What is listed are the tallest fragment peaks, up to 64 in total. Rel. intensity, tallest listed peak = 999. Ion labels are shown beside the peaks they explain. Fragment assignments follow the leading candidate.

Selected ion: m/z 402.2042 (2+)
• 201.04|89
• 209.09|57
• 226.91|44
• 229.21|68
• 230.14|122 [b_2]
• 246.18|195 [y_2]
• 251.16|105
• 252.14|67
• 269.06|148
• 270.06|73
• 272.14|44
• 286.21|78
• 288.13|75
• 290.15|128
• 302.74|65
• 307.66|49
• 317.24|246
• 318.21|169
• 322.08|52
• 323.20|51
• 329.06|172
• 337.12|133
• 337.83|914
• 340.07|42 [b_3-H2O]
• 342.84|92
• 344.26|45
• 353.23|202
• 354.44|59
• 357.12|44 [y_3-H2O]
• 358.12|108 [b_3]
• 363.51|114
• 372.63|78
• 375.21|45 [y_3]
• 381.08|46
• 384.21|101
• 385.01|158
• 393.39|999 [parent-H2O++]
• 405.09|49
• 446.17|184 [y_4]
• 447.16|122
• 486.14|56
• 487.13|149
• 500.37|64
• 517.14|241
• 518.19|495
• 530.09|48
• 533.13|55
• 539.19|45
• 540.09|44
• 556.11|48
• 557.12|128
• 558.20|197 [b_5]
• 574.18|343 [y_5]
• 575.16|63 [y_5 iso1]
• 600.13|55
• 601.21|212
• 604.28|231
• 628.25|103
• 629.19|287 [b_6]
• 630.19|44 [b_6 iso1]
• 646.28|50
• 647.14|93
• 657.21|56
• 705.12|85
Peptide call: TQQAEAR
Probability: 99%
Modified residues: none
Error: +0.6 ppm
Share of listed intensity explained: 30%
Bond coverage: 5 of 6
Source protein: Toxin YwqJ (ywqJ, P96722)
Position in protein: 233-239
Observed mass: 802.394 Da

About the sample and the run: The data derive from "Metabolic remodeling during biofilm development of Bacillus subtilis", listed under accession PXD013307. The sample originates from Bacillus subtilis subsp. subtilis NCIB 3610 = ATCC 6051 = DSM 10. Enzyme: trypsin. How were the ions fragmented? By HCD. Fragment masses are of low resolution, good to about 0.5 m/z.